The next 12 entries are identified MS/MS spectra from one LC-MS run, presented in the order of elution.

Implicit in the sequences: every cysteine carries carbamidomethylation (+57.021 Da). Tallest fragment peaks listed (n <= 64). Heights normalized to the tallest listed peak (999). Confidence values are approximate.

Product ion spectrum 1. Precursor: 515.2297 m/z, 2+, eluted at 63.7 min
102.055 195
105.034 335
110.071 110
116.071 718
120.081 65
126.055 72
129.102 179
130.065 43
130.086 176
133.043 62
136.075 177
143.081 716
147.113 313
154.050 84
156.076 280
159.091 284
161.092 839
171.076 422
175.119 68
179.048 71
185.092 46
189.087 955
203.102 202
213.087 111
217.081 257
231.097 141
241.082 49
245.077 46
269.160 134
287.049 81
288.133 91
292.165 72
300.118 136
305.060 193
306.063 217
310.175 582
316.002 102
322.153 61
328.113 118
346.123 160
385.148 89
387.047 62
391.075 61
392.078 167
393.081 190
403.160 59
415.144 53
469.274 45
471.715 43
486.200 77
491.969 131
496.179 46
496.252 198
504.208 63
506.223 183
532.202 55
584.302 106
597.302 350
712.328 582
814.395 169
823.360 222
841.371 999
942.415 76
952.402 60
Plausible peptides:
- STEDTWYK (confidence 99%)
Peak assignments:
102.055 195 E immonium
105.034 335 ?
110.071 110 ?
116.071 718 ?
120.081 65 ?
126.055 72 ?
129.102 179 y1-H2O
130.065 43 ?
130.086 176 y1-NH3
133.043 62 ?
136.075 177 Y immonium
143.081 716 ?
147.113 313 y1
154.050 84 ?
156.076 280 ?
159.091 284 W immonium
161.092 839 a2
171.076 422 b2-H2O
175.119 68 ?
179.048 71 ?
185.092 46 ?
189.087 955 b2
203.102 202 TE-CO internal
213.087 111 TE-H2O internal
217.081 257 DT internal
231.097 141 TE internal
241.082 49 ?
245.077 46 ED internal
269.160 134 ?
287.049 81 ?
288.133 91 TW internal
292.165 72 y2-H2O
300.118 136 b3-H2O
305.060 193 ?
306.063 217 ?
310.175 582 y2
316.002 102 ?
322.153 61 ?
328.113 118 TED-H2O internal
346.123 160 TED internal
385.148 89 DTW-H2O internal
387.047 62 ?
391.075 61 ?
392.078 167 ?
393.081 190 ?
403.160 59 DTW internal
415.144 53 b4-H2O
469.274 45 ?
471.715 43 y7(2+)
486.200 77 ?
491.969 131 ?
496.179 46 ?
496.252 198 y3
504.208 63 ?
506.223 183 p-H2O(2+)
532.202 55 EDTW internal
584.302 106 ?
597.302 350 y4
712.328 582 y5
814.395 169 ?
823.360 222 y6-H2O
841.371 999 y6
942.415 76 y7
952.402 60 ?

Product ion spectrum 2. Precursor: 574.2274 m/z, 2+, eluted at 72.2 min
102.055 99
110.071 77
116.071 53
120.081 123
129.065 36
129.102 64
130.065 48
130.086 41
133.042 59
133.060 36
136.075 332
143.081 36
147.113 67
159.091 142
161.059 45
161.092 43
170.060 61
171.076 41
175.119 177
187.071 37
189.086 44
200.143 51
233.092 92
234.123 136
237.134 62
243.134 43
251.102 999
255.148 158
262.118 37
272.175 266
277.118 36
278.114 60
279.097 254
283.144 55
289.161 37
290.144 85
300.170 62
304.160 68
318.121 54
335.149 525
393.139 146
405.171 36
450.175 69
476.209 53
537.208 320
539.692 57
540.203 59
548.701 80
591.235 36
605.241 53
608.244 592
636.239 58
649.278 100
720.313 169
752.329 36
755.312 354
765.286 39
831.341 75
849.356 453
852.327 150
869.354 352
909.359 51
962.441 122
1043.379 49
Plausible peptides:
- DYNFASDCR (confidence 99%)
Peak assignments:
102.055 99 ?
110.071 77 ?
116.071 53 ?
120.081 123 F immonium
129.065 36 ?
129.102 64 ?
130.065 48 ?
130.086 41 ?
133.042 59 C(cam) immonium
133.060 36 ?
136.075 332 Y immonium
143.081 36 ?
147.113 67 ?
159.091 142 ?
161.059 45 ?
161.092 43 ?
170.060 61 ?
171.076 41 ?
175.119 177 y1
187.071 37 ?
189.086 44 ?
200.143 51 ?
233.092 92 ?
234.123 136 NF-CO internal
237.134 62 ?
243.134 43 ?
251.102 999 a2
255.148 158 ?
262.118 37 NF internal
272.175 266 ?
277.118 36 ?
278.114 60 YN internal
279.097 254 b2
283.144 55 ?
289.161 37 ?
290.144 85 ?
300.170 62 ?
304.160 68 ?
318.121 54 y2-NH3
335.149 525 y2
393.139 146 b3
405.171 36 ?
450.175 69 y3
476.209 53 ?
537.208 320 y4
539.692 57 ?
540.203 59 b4
548.701 80 ?
591.235 36 ?
605.241 53 ?
608.244 592 y5
636.239 58 ?
649.278 100 ?
720.313 169 ?
752.329 36 ?
755.312 354 y6
765.286 39 ?
831.341 75 ?
849.356 453 ?
852.327 150 y7-NH3
869.354 352 y7
909.359 51 ?
962.441 122 ?
1043.379 49 ?

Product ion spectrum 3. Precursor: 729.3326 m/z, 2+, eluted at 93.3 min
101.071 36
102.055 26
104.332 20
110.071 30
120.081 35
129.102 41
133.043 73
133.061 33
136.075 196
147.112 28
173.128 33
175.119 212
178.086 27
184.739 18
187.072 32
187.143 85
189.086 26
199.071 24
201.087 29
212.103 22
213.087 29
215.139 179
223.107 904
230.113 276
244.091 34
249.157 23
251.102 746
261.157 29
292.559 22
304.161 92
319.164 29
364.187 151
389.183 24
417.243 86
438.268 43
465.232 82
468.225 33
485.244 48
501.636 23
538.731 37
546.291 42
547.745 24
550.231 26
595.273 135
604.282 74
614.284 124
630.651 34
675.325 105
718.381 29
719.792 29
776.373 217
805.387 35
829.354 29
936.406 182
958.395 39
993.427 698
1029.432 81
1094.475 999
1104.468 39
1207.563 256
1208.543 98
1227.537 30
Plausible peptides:
- SYLTGCTEEIER (confidence 99%)
Peak assignments:
101.071 36 ?
102.055 26 E immonium
104.332 20 ?
110.071 30 ?
120.081 35 ?
129.102 41 ?
133.043 73 C(cam) immonium
133.061 33 ?
136.075 196 Y immonium
147.112 28 ?
173.128 33 ?
175.119 212 y1
178.086 27 ?
184.739 18 ?
187.072 32 ?
187.143 85 LT-CO internal
189.086 26 ?
199.071 24 ?
201.087 29 ?
212.103 22 ?
213.087 29 ?
215.139 179 LT internal
223.107 904 a2
230.113 276 ?
244.091 34 ?
249.157 23 ?
251.102 746 b2
261.157 29 ?
292.559 22 ?
304.161 92 y2
319.164 29 ?
364.187 151 b3
389.183 24 ?
417.243 86 y3
438.268 43 ?
465.232 82 b4
468.225 33 ?
485.244 48 ?
501.636 23 ?
538.731 37 y9-H2O(2+)
546.291 42 y4
547.745 24 y9(2+)
550.231 26 ?
595.273 135 y10-H2O(2+)
604.282 74 y10(2+)
614.284 124 ?
630.651 34 ?
675.325 105 y5
718.381 29 ?
719.792 29 ?
776.373 217 y6
805.387 35 ?
829.354 29 ?
936.406 182 y7
958.395 39 ?
993.427 698 y8
1029.432 81 ?
1094.475 999 y9
1104.468 39 ?
1207.563 256 y10
1208.543 98 ?
1227.537 30 ?

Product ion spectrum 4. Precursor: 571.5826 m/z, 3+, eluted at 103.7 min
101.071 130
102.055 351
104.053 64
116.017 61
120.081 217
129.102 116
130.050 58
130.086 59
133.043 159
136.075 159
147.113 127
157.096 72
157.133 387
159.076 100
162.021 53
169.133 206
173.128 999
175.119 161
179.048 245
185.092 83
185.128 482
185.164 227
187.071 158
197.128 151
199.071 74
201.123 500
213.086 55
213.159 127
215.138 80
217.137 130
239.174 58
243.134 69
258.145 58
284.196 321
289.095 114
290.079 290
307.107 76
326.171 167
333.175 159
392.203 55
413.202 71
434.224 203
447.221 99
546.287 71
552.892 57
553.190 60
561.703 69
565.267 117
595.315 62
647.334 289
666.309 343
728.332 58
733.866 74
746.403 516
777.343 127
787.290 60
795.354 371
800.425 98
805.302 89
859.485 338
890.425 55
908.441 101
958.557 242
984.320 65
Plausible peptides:
- TVGEECELETMTGEK (confidence 99%)
Peak assignments:
101.071 130 ?
102.055 351 E immonium
104.053 64 M immonium
116.017 61 ?
120.081 217 ?
129.102 116 y1-H2O
130.050 58 ?
130.086 59 y1-NH3
133.043 159 C(cam) immonium
136.075 159 ?
147.113 127 y1
157.096 72 ?
157.133 387 ?
159.076 100 ?
162.021 53 ?
169.133 206 ?
173.128 999 a2
175.119 161 ?
179.048 245 ?
185.092 83 ?
185.128 482 ?
185.164 227 ?
187.071 158 ?
197.128 151 ?
199.071 74 ?
201.123 500 b2
213.086 55 ?
213.159 127 ?
215.138 80 ?
217.137 130 ?
239.174 58 ?
243.134 69 ?
258.145 58 b3
284.196 321 ?
289.095 114 ?
290.079 290 ?
307.107 76 ?
326.171 167 ?
333.175 159 y3
392.203 55 ?
413.202 71 ?
434.224 203 y4
447.221 99 ?
546.287 71 ?
552.892 57 ?
553.190 60 ?
561.703 69 ?
565.267 117 y5
595.315 62 ?
647.334 289 ?
666.309 343 y6
728.332 58 ?
733.866 74 ?
746.403 516 ?
777.343 127 y7-H2O
787.290 60 b7-H2O
795.354 371 y7
800.425 98 ?
805.302 89 b7
859.485 338 ?
890.425 55 y8-H2O
908.441 101 y8
958.557 242 ?
984.320 65 ?

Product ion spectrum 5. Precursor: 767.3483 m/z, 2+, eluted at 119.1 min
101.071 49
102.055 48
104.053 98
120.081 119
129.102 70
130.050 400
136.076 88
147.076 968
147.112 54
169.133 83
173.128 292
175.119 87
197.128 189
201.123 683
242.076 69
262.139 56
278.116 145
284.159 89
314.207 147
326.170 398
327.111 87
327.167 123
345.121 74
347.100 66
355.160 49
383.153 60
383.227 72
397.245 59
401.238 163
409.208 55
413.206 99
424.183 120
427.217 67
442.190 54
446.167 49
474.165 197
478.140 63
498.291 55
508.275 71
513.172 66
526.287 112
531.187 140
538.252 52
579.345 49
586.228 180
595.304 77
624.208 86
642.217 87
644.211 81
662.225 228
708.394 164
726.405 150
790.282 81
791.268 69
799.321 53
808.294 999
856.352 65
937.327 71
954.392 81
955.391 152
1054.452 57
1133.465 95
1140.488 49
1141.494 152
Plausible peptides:
- TVLSPVEPSCEGMQ (confidence 99%)
Peak assignments:
101.071 49 Q immonium
102.055 48 E immonium
104.053 98 M immonium
120.081 119 ?
129.102 70 ?
130.050 400 y1-NH3
136.076 88 ?
147.076 968 y1
147.112 54 ?
169.133 83 PV-CO internal
173.128 292 a2
175.119 87 ?
197.128 189 PV internal
201.123 683 b2
242.076 69 ?
262.139 56 ?
278.116 145 y2
284.159 89 SPV internal
314.207 147 b3
326.170 398 PVE internal
327.111 87 PSC-H2O internal
327.167 123 ?
345.121 74 PSC internal
347.100 66 CEG internal
355.160 49 ?
383.153 60 ?
383.227 72 b4-H2O
397.245 59 VLSP internal
401.238 163 b4
409.208 55 ?
413.206 99 ?
424.183 120 ?
427.217 67 ?
442.190 54 ?
446.167 49 y4-H2O
474.165 197 EPSC internal
478.140 63 CEGM internal
498.291 55 b5
508.275 71 ?
513.172 66 ?
526.287 112 ?
531.187 140 PSCEG internal
538.252 52 ?
579.345 49 b6-H2O
586.228 180 ?
595.304 77 ?
624.208 86 y5
642.217 87 ?
644.211 81 ?
662.225 228 PSCEGM internal
708.394 164 b7-H2O
726.405 150 b7
790.282 81 y7-H2O
791.268 69 y7-NH3
799.321 53 ?
808.294 999 y7
856.352 65 ?
937.327 71 ?
954.392 81 ?
955.391 152 ?
1054.452 57 ?
1133.465 95 y10
1140.488 49 ?
1141.494 152 ?

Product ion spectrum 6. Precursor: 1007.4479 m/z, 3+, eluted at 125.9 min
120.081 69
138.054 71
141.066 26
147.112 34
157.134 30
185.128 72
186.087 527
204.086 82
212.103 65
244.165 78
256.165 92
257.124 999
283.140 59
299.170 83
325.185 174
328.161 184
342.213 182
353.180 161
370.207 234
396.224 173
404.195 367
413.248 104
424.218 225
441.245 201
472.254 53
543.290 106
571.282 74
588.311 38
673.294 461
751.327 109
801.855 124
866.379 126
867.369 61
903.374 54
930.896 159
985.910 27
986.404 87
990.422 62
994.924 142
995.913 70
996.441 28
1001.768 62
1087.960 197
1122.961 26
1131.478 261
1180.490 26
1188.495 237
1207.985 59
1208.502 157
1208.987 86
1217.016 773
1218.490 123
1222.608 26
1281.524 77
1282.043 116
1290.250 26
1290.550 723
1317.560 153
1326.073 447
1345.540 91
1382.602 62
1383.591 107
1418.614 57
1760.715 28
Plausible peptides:
- ANALAFGNSWQEETRPGCGATEPGDCPK (confidence 99%)
Peak assignments:
120.081 69 F immonium
138.054 71 ?
141.066 26 ?
147.112 34 y1
157.134 30 AL-CO internal
185.128 72 AL internal
186.087 527 b2
204.086 82 ?
212.103 65 ?
244.165 78 y2
256.165 92 ALA internal
257.124 999 b3
283.140 59 ?
299.170 83 NAL internal
325.185 174 ?
328.161 184 ?
342.213 182 a4
353.180 161 b4-NH3
370.207 234 b4
396.224 173 ?
404.195 367 y3
413.248 104 a5
424.218 225 b5-NH3
441.245 201 b5
472.254 53 ?
543.290 106 ?
571.282 74 b6-NH3
588.311 38 b6
673.294 461 y6
751.327 109 y14(2+)
801.855 124 y15(2+)
866.379 126 y16(2+)
867.369 61 ?
903.374 54 y8
930.896 159 y17(2+)
985.910 27 y18-H2O(2+)
986.404 87 y18-NH3(2+)
990.422 62 ?
994.924 142 y18(2+)
995.913 70 ?
996.441 28 ?
1001.768 62 p-NH3(3+)
1087.960 197 y19(2+)
1122.961 26 y20-NH3(2+)
1131.478 261 y20(2+)
1180.490 26 ?
1188.495 237 y21(2+)
1207.985 59 y22-H2O(2+)
1208.502 157 y22-NH3(2+)
1208.987 86 ?
1217.016 773 y22(2+)
1218.490 123 ?
1222.608 26 ?
1281.524 77 y23-H2O(2+)
1282.043 116 y23-NH3(2+)
1290.250 26 ?
1290.550 723 y23(2+)
1317.560 153 y24-NH3(2+)
1326.073 447 y24(2+)
1345.540 91 y13
1382.602 62 y25(2+)
1383.591 107 ?
1418.614 57 b13
1760.715 28 ?

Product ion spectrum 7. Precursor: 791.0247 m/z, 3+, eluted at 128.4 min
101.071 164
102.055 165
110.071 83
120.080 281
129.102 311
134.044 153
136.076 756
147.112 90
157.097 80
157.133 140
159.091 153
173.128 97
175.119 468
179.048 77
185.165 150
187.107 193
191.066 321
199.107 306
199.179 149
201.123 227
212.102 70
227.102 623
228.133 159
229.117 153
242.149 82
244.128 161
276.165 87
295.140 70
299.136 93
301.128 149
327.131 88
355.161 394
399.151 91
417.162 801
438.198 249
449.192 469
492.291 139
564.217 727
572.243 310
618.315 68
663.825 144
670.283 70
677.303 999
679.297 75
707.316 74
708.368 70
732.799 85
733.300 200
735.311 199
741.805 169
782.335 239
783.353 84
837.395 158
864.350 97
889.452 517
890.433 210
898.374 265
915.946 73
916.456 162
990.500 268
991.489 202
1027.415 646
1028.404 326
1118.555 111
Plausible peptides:
- YHN[Deamidated]GVYYEPEQTVLIDNCR (confidence 99%)
Peak assignments:
101.071 164 Q immonium
102.055 165 E immonium
110.071 83 H immonium
120.080 281 ?
129.102 311 GV-CO internal
134.044 153 ?
136.076 756 Y immonium
147.112 90 ?
157.097 80 GV internal
157.133 140 ?
159.091 153 ?
173.128 97 TV-CO internal
175.119 468 y1
179.048 77 ?
185.165 150 ?
187.107 193 ?
191.066 321 ?
199.107 306 EP-CO internal
199.179 149 ?
201.123 227 TV internal
212.102 70 ?
227.102 623 EP internal
228.133 159 ?
229.117 153 ID internal
242.149 82 ?
244.128 161 ?
276.165 87 ?
295.140 70 ?
299.136 93 YY-CO internal
301.128 149 b2
327.131 88 YY internal
355.161 394 PEQ internal
399.151 91 ?
417.162 801 ?
438.198 249 ?
449.192 469 y3
492.291 139 ?
564.217 727 y4
572.243 310 b5
618.315 68 ?
663.825 144 y11-H2O(2+)
670.283 70 ?
677.303 999 y5
679.297 75 ?
707.316 74 a6
708.368 70 ?
732.799 85 b12-H2O(2+)
733.300 200 b12-NH3(2+)
735.311 199 b6
741.805 169 b12(2+)
782.335 239 b13-H2O(2+)
783.353 84 ?
837.395 158 ?
864.350 97 ?
889.452 517 y7
890.433 210 ?
898.374 265 b7
915.946 73 ?
916.456 162 ?
990.500 268 y8
991.489 202 ?
1027.415 646 b8
1028.404 326 ?
1118.555 111 y9

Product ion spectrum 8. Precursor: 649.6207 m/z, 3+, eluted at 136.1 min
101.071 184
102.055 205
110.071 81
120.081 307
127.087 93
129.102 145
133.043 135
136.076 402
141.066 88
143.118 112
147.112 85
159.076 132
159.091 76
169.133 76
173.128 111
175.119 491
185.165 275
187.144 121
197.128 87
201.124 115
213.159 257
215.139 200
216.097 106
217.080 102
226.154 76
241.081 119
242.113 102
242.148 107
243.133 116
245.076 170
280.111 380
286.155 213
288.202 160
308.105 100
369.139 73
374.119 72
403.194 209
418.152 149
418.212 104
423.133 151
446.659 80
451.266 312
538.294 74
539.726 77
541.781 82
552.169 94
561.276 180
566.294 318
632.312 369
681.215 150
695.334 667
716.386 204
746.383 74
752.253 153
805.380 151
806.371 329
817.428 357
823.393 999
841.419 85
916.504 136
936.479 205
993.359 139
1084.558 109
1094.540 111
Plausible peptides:
- CFDEEATGTIQEDYLR (confidence 99%)
Peak assignments:
101.071 184 Q immonium
102.055 205 E immonium
110.071 81 ?
120.081 307 F immonium
127.087 93 ?
129.102 145 ?
133.043 135 a1
136.076 402 Y immonium
141.066 88 TG-H2O internal
143.118 112 ?
147.112 85 ?
159.076 132 TG internal
159.091 76 ?
169.133 76 ?
173.128 111 ?
175.119 491 y1
185.165 275 ?
187.144 121 TI-CO internal
197.128 87 TI-H2O internal
201.124 115 ?
213.159 257 ?
215.139 200 TI internal
216.097 106 ?
217.080 102 DE-CO internal
226.154 76 ?
241.081 119 ?
242.113 102 ?
242.148 107 IQ internal
243.133 116 ?
245.076 170 DE internal
280.111 380 a2
286.155 213 ?
288.202 160 y2
308.105 100 b2
369.139 73 ?
374.119 72 DEE internal
403.194 209 y6-H2O(2+)
418.152 149 ?
418.212 104 ?
423.133 151 b3
446.659 80 ?
451.266 312 y3
538.294 74 ?
539.726 77 ?
541.781 82 ?
552.169 94 b4
561.276 180 ?
566.294 318 y4
632.312 369 ?
681.215 150 b5
695.334 667 y5
716.386 204 ?
746.383 74 ?
752.253 153 b6
805.380 151 y6-H2O
806.371 329 y6-NH3
817.428 357 ?
823.393 999 y6
841.419 85 ?
916.504 136 ?
936.479 205 y7
993.359 139 b9-H2O
1084.558 109 ?
1094.540 111 y9

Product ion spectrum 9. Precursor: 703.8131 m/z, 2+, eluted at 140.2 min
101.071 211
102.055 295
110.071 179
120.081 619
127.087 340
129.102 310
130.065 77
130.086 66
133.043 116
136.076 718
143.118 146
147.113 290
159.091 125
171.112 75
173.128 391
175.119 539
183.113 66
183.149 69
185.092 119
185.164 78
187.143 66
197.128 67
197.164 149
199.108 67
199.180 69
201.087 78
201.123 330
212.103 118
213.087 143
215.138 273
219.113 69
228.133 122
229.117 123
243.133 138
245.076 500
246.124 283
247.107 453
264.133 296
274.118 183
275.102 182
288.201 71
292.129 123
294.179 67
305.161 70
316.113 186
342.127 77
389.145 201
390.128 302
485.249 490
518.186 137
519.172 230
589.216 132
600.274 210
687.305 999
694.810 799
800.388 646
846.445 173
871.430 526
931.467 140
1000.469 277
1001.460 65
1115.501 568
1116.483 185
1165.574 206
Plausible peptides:
- QYDEAISDYFR (confidence 99%)
Peak assignments:
101.071 211 a1
102.055 295 E immonium
110.071 179 ?
120.081 619 F immonium
127.087 340 ?
129.102 310 ?
130.065 77 ?
130.086 66 ?
133.043 116 ?
136.076 718 Y immonium
143.118 146 ?
147.113 290 ?
159.091 125 ?
171.112 75 ?
173.128 391 IS-CO internal
175.119 539 y1
183.113 66 IS-H2O internal
183.149 69 ?
185.092 119 ?
185.164 78 ?
187.143 66 ?
197.128 67 ?
197.164 149 ?
199.108 67 ?
199.180 69 ?
201.087 78 EA internal
201.123 330 IS internal
212.103 118 ?
213.087 143 ?
215.138 273 ?
219.113 69 ?
228.133 122 ?
229.117 123 ?
243.133 138 ?
245.076 500 DE internal
246.124 283 ?
247.107 453 ?
264.133 296 a2
274.118 183 b2-H2O
275.102 182 b2-NH3
288.201 71 ?
292.129 123 b2
294.179 67 ?
305.161 70 y2-NH3
316.113 186 DEA internal
342.127 77 ?
389.145 201 b3-H2O
390.128 302 b3-NH3
485.249 490 y3
518.186 137 b4-H2O
519.172 230 b4-NH3
589.216 132 b5-H2O
600.274 210 y4
687.305 999 y5
694.810 799 p-H2O(2+)
800.388 646 y6
846.445 173 ?
871.430 526 y7
931.467 140 ?
1000.469 277 y8
1001.460 65 ?
1115.501 568 y9
1116.483 185 ?
1165.574 206 ?

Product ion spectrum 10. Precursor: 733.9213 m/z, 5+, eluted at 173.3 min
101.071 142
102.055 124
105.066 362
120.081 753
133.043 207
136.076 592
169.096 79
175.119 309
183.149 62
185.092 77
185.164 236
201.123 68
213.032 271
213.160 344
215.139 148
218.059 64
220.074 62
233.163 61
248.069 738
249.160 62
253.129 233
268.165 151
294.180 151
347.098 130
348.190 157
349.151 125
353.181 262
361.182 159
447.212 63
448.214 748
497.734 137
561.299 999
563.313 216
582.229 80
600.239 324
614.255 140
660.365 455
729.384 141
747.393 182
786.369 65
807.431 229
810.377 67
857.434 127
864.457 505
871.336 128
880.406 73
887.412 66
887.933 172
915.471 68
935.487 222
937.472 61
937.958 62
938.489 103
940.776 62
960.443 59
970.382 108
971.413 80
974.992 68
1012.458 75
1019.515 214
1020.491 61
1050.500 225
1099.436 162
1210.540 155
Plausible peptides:
- SCPSPAPLTTPAVCEGPCVEGCQCDAGFVLSADR (confidence 90%)
Peak assignments:
101.071 142 Q immonium
102.055 124 E immonium
105.066 362 ?
120.081 753 F immonium
133.043 207 C(cam) immonium
136.076 592 ?
169.096 79 PA internal
175.119 309 y1
183.149 62 ?
185.092 77 PS internal
185.164 236 VL-CO internal
201.123 68 LS internal
213.032 271 ?
213.160 344 VL internal
215.139 148 LT internal
218.059 64 GC internal
220.074 62 a2
233.163 61 ?
248.069 738 b2
249.160 62 ?
253.129 233 ?
268.165 151 PAV internal
294.180 151 ?
347.098 130 ?
348.190 157 ?
349.151 125 ?
353.181 262 PSPA internal
361.182 159 y3
447.212 63 ?
448.214 748 y4
497.734 137 ?
561.299 999 y5
563.313 216 PSPAPL internal
582.229 80 b6-H2O
600.239 324 b6
614.255 140 PAVCEG internal
660.365 455 y6
729.384 141 ?
747.393 182 ?
786.369 65 ?
807.431 229 y7
810.377 67 b8
857.434 127 ?
864.457 505 y8
871.336 128 ?
880.406 73 ?
887.412 66 ?
887.933 172 ?
915.471 68 ?
935.487 222 y9
937.472 61 ?
937.958 62 ?
938.489 103 ?
940.776 62 ?
960.443 59 ?
970.382 108 ?
971.413 80 ?
974.992 68 ?
1012.458 75 b10
1019.515 214 ?
1020.491 61 ?
1050.500 225 ?
1099.436 162 ?
1210.540 155 y11

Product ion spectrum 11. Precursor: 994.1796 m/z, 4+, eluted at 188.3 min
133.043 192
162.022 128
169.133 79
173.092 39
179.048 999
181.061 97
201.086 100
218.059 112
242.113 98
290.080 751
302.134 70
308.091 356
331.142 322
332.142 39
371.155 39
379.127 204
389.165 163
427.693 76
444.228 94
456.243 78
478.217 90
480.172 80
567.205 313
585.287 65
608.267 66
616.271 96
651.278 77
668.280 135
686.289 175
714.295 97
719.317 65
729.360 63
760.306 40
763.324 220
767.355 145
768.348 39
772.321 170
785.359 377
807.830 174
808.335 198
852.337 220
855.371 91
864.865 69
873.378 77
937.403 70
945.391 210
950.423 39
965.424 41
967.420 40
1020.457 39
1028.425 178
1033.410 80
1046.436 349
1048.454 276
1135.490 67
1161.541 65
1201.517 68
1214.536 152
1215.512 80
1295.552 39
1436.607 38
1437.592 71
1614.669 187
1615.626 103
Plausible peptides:
- CGPGGGSLVCTPASCGLGEVCGLLPSGQHGCQPVSTAEC (confidence 90%)
Peak assignments:
133.043 192 a1
162.022 128 ?
169.133 79 ?
173.092 39 TA internal
179.048 999 y1
181.061 97 ?
201.086 100 AE internal
218.059 112 b2
242.113 98 PSG internal
290.080 751 y2-H2O
302.134 70 TAE internal
308.091 356 y2
331.142 322 CGL internal
332.142 39 ?
371.155 39 ?
379.127 204 y3
389.165 163 STAE internal
427.693 76 ?
444.228 94 CGLL internal
456.243 78 PVSTA internal
478.217 90 ?
480.172 80 y4
567.205 313 y5
585.287 65 PVSTAE internal
608.267 66 ?
616.271 96 ?
651.278 77 ?
668.280 135 b8-H2O
686.289 175 b8
714.295 97 ?
719.317 65 ?
729.360 63 ?
760.306 40 ?
763.324 220 y7
767.355 145 b9-H2O
768.348 39 ?
772.321 170 ?
785.359 377 b9
807.830 174 y15(2+)
808.335 198 y15(2+) M+1
852.337 220 ?
855.371 91 y16-H2O(2+)
864.865 69 ?
873.378 77 y8-H2O
937.403 70 ?
945.391 210 b10
950.423 39 ?
965.424 41 ?
967.420 40 ?
1020.457 39 ?
1028.425 178 b11-H2O
1033.410 80 y9-H2O
1046.436 349 b11
1048.454 276 ?
1135.490 67 ?
1161.541 65 ?
1201.517 68 ?
1214.536 152 b13
1215.512 80 ?
1295.552 39 ?
1436.607 38 ?
1437.592 71 ?
1614.669 187 y15
1615.626 103 ?

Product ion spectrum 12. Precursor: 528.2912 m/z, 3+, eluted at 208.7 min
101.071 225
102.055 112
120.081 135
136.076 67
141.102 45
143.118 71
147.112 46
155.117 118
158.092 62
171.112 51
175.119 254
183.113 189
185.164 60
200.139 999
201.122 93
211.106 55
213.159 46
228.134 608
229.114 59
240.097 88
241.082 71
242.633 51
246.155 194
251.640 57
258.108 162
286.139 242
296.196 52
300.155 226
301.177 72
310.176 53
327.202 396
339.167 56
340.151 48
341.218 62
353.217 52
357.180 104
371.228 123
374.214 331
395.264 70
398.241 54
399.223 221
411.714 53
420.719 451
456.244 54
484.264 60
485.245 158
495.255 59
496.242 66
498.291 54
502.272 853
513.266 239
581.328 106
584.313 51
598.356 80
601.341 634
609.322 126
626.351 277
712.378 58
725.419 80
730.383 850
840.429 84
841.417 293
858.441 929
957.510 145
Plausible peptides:
- NLVADLVQEVQQAR (confidence 99%)
Peak assignments:
101.071 225 Q immonium
102.055 112 E immonium
120.081 135 ?
136.076 67 ?
141.102 45 ?
143.118 71 VA-CO internal
147.112 46 ?
155.117 118 ?
158.092 62 y1-NH3
171.112 51 VA internal
175.119 254 y1
183.113 189 ?
185.164 60 LV-CO internal
200.139 999 a2
201.122 93 ?
211.106 55 b2-NH3
213.159 46 LV internal
228.134 608 b2
229.114 59 ?
240.097 88 QE-H2O internal
241.082 71 ?
242.633 51 ?
246.155 194 y2
251.640 57 y4(2+)
258.108 162 QE internal
286.139 242 VAD internal
296.196 52 ?
300.155 226 ADL internal
301.177 72 y5(2+)
310.176 53 b3-NH3
327.202 396 b3
339.167 56 ?
340.151 48 ?
341.218 62 LVQ internal
353.217 52 ?
357.180 104 y6-NH3(2+)
371.228 123 ?
374.214 331 y3
395.264 70 ?
398.241 54 b4
399.223 221 LVAD internal
411.714 53 ?
420.719 451 y7-H2O(2+)
456.244 54 DLVQ internal
484.264 60 y4-H2O
485.245 158 y4-NH3
495.255 59 b5-H2O
496.242 66 b5-NH3
498.291 54 ?
502.272 853 y4
513.266 239 b5
581.328 106 ?
584.313 51 y5-NH3
598.356 80 a6
601.341 634 y5
609.322 126 b6-NH3
626.351 277 b6
712.378 58 y6-H2O
725.419 80 b7
730.383 850 y6
840.429 84 y7-H2O
841.417 293 y7-NH3
858.441 929 y7
957.510 145 y8

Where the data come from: The sample was sourced from Homo sapiens. Conditions of this sample: material: colorectal tissue, microdissected cells (FFPE); clinical group: normal mucosa. How were the ions fragmented? By HCD.